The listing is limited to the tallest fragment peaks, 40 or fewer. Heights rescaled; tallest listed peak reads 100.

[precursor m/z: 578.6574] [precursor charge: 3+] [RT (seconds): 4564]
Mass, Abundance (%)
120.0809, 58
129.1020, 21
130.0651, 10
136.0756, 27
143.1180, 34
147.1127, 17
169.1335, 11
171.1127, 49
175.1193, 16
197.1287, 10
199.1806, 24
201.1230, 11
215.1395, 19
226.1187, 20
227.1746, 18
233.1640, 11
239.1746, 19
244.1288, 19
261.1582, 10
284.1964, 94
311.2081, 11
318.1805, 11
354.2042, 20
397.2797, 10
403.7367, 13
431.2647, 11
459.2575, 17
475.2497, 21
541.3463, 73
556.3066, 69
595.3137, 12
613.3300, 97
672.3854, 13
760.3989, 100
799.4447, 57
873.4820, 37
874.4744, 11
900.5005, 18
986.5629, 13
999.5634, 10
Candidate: HVKPC[+57.0215]IVDLMPVLGR
Est. probability: 90%
Modifications: carbamidomethylation on C5
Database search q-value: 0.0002
Explained peaks: 175.12 y1; 475.25 b8++; 541.35 y5; 672.39 y6; 900.50 y8; 999.56 y9

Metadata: For digestion, trypsin was used. Measured on Q Exactive HF-X (HCD).